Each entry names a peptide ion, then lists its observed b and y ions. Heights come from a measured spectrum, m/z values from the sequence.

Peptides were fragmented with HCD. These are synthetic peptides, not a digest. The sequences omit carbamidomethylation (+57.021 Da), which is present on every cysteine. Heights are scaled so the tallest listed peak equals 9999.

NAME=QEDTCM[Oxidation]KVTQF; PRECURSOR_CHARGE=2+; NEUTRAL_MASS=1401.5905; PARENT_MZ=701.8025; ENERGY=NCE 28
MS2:
166.086,8793 "y1"
258.108,9076 "b2"
294.145,9999 "y2"
373.135,1784 "b3"
395.193,6288 "y3"
465.215,1105 "y7^2"
474.183,2106 "b4"
555.234,3305 "b9^2"
619.263,3264 "b10^2"
622.356,5893 "y5"
634.214,1802 "b5"
769.391,4138 "y6"
781.249,1870 "b6"
929.422,4504 "y7"
1008.412,4768 "b8"
1030.470,3174 "y8"
1109.460,3940 "b9"
1145.497,5097 "y9"

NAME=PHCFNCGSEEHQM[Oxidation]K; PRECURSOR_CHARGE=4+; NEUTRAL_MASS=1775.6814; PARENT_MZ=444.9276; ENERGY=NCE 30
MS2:
147.113,1158 "y1"
198.078,49 "b3^2"
235.119,9999 "b2"
271.613,114 "b4^2"
294.148,1112 "y2"
302.132,194 "y7^3"
328.634,2185 "b5^2"
344.658,919 "y5^2"
374.483,558 "y9^3"
395.150,4775 "b3"
408.649,299 "b6^2"
409.179,1042 "y6^2"
422.207,809 "y3"
452.695,5371 "y7^2"
481.206,5087 "y8^2"
542.218,1891 "b4"
544.199,281 "b13^3"
559.266,1940 "y4"
561.221,2314 "y9^2"
609.719,1432 "b10^2"
618.243,272 "y10^2"
656.261,1606 "b5"
688.308,1269 "y5"
817.351,546 "y6"
904.383,432 "y7"
961.404,318 "y8"

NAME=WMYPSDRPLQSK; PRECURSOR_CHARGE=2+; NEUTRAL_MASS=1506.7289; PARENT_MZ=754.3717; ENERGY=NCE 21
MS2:
147.113,391 "y1"
234.145,879 "y2"
318.127,5629 "b2"
481.190,4362 "b3"
514.280,3557 "y9^2"
595.812,9970 "y10^2"
637.803,459 "b10^2"
661.332,699 "y11^2"
728.441,3059 "y6"
780.302,2473 "b6"
1027.553,9999 "y9"
1190.616,3303 "y10"
1274.599,870 "b10"

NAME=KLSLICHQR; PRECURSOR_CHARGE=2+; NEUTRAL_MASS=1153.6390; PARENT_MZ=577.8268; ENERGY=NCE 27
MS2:
175.119,1193 "y1"
242.186,1659 "b2"
303.178,643 "y2"
329.218,592 "b3"
357.179,227 "y5^2"
440.236,955 "y3"
442.302,650 "b4"
457.237,3513 "y7^2"
513.779,3408 "y8^2"
555.386,664 "b5"
600.267,3969 "y4"
713.351,2961 "y5"
826.435,1579 "y6"
852.476,525 "b7"
913.467,9999 "y7"
980.535,333 "b8"
1026.551,3322 "y8"

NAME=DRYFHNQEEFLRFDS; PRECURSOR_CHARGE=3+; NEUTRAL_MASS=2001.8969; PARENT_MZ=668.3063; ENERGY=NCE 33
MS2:
106.050,675 "y1"
221.077,586 "y2"
272.135,1031 "b2"
360.167,6679 "b5^2"
368.145,191 "y3"
392.703,186 "y6^2"
417.188,9999 "b6^2"
435.199,1189 "b3"
481.217,5644 "b7^2"
524.246,2185 "y4"
545.739,3220 "b8^2"
582.267,6928 "b4"
610.260,2517 "b9^2"
637.330,2746 "y5"
683.794,617 "b10^2"
711.326,574 "y11^2"
719.326,5966 "b5"
740.336,147 "b11^2"
784.399,4658 "y6"
784.860,103 "y12^2"
818.387,325 "b12^2"
833.369,1887 "b6"
866.392,197 "y13^2"
913.441,5165 "y7"
949.434,188 "b14^2"
961.427,175 "b7"
1042.484,4506 "y8"
1170.543,1649 "y9"
1284.585,1252 "y10"

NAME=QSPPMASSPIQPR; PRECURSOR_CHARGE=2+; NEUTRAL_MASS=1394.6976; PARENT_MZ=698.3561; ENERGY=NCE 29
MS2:
175.119,99 "y1"
216.098,169 "b2"
272.172,471 "y2"
313.151,83 "b3"
542.284,788 "y10^2"
590.811,9999 "y11^2"
610.367,521 "y5"
697.399,409 "y6"
784.431,905 "y7"
855.468,565 "y8"
986.509,239 "y9"
1083.562,899 "y10"
1180.614,793 "y11"

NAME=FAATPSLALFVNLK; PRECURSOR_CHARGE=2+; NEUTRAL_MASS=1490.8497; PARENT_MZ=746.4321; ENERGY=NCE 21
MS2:
147.113,713 "y1"
219.113,1529 "b2"
260.197,403 "y2"
290.150,1798 "b3"
374.240,400 "y3"
391.198,5327 "b4"
551.337,3576 "y10^2"
575.282,318 "b6"
601.861,1918 "y11^2"
620.377,629 "y5"
637.379,756 "y12^2"
672.898,271 "y13^2"
688.366,449 "b7"
733.461,463 "y6"
804.498,1283 "y7"
872.488,274 "b9"
917.582,743 "y8"
1004.614,556 "y9"
1101.667,9999 "y10"
1202.714,953 "y11"
1273.751,842 "y12"

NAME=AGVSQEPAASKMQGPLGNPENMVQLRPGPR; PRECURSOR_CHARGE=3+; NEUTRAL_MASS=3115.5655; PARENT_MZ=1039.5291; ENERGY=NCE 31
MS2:
129.066,259 "b2"
175.119,785 "y1"
228.134,925 "b3"
272.172,117 "y2"
315.166,767 "b4"
426.246,921 "y4"
443.225,436 "b5"
572.267,865 "b6"
584.324,328 "y10^2"
697.372,668 "y12^2"
740.357,229 "b8"
754.394,245 "y13^2"
782.904,325 "y14^2"
811.394,304 "b9"
887.973,635 "y16^2"
898.427,223 "b10"
916.483,1664 "y17^2"
980.513,869 "y18^2"
1046.033,1723 "y19^2"
1110.080,598 "y20^2"
1153.596,1844 "y21^2"
1189.115,995 "y22^2"
1224.634,795 "y23^2"
1273.160,9999 "y24^2"
1337.681,1625 "y25^2"
1394.697,282 "b27^2"
1401.711,586 "y26^2"
1445.227,421 "y27^2"
1471.734,234 "b29^2"

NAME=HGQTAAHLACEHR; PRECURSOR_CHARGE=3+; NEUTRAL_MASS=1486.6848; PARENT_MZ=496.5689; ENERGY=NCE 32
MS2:
175.119,2624 "y1"
195.088,2156 "b2"
301.129,164 "y4^2"
312.178,3462 "y2"
323.146,441 "b3"
336.648,392 "y5^2"
352.167,9853 "b7^2"
393.190,309 "y6^2"
408.709,1846 "b8^2"
424.194,656 "b4"
441.220,538 "y3"
444.228,922 "b9^2"
461.719,2392 "y7^2"
495.231,1271 "b5"
497.238,3032 "y8^2"
524.243,540 "b10^2"
532.756,418 "y9^2"
566.268,8573 "b6"
583.280,803 "y10^2"
588.764,612 "b11^2"
601.251,3349 "y4"
647.309,295 "y11^2"
657.294,184 "b12^2"
672.288,9999 "y5"
675.820,3969 "y12^2"
703.327,1438 "b7"
785.372,7275 "y6"
922.431,1191 "y7"
993.468,779 "y8"
1064.505,442 "y9"
1165.553,195 "y10"
1176.521,231 "b11"

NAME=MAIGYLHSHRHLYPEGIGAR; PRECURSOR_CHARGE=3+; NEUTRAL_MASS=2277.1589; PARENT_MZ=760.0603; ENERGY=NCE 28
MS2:
175.119,1119 "y1"
203.085,4055 "b2"
316.169,832 "b3"
350.193,302 "y7^2"
373.190,630 "b4"
473.283,1194 "y5"
536.254,967 "b5"
556.796,610 "y10^2"
583.798,914 "b10^2"
634.847,1152 "y11^2"
649.338,673 "b6"
652.327,1966 "b11^2"
699.378,5766 "y7"
703.376,1927 "y12^2"
708.870,3506 "b12^2"
746.892,4631 "y13^2"
786.397,846 "b7"
790.401,4338 "b13^2"
815.422,7245 "y14^2"
862.442,3701 "y8"
871.964,5375 "y15^2"
873.429,1008 "b8"
903.449,705 "b15^2"
953.495,1614 "y16^2"
975.526,1120 "y9"
982.006,9999 "y17^2"
1038.548,3444 "y18^2"
1074.067,1274 "y19^2"
1112.585,679 "y10"
1166.589,357 "b10"

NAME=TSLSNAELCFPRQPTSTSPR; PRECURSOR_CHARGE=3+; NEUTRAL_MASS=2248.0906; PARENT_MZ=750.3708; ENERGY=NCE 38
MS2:
175.119,1765 "y1"
189.087,4785 "b2"
272.172,1544 "y2"
302.171,421 "b3"
359.204,1008 "y3"
389.203,788 "b4"
460.251,447 "y4"
547.283,607 "y5"
563.802,3623 "y10^2"
637.336,2140 "y11^2"
648.331,304 "y6"
703.326,558 "b7"
717.351,3347 "y12^2"
745.384,3191 "y7"
773.893,6664 "y13^2"
816.410,632 "b8"
838.415,6952 "y14^2"
873.442,1175 "y8"
873.933,5288 "y15^2"
930.955,4929 "y16^2"
974.471,9999 "y17^2"
1031.013,2103 "y18^2"
1074.529,652 "y19^2"

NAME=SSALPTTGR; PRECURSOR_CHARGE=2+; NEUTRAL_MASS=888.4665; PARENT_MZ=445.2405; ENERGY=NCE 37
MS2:
175.071,591 "b2"
175.119,2529 "y1"
232.140,394 "y2"
246.108,1565 "b3"
266.148,1054 "y5^2"
434.236,996 "y4"
531.289,9999 "y5"
644.373,542 "y6"
715.410,1061 "y7"

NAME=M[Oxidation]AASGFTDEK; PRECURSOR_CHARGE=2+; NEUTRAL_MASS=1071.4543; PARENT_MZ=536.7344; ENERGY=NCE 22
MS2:
147.113,603 "y1"
219.080,8764 "b2"
276.155,2461 "y2"
290.117,5268 "b3"
377.149,1665 "b4"
391.182,568 "y3"
392.180,154 "y7^2"
427.698,282 "y8^2"
434.170,220 "b5"
492.230,1258 "y4"
581.239,388 "b6"
639.298,1134 "y5"
682.286,253 "b7"
696.320,3664 "y6"
783.352,9999 "y7"
797.313,1296 "b8"
854.389,9467 "y8"
925.426,1688 "y9"

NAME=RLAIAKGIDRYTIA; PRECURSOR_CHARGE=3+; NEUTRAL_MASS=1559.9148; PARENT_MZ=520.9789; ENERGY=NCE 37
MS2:
203.139,1218 "y2"
270.192,589 "b2"
341.230,4130 "b3"
355.737,1885 "b7^2"
412.279,377 "b8^2"
454.314,6982 "b4"
518.793,520 "y9^2"
525.351,9999 "b5"
547.843,1842 "b10^2"
623.351,1919 "y5"
629.375,560 "b11^2"
653.446,1857 "b6"
679.899,3877 "b12^2"
710.467,617 "b7"
736.441,722 "b13^2"
738.378,2685 "y6"
851.462,1628 "y7"
908.484,9848 "y8"
938.578,446 "b9"
1036.579,1039 "y9"
1107.616,490 "y10"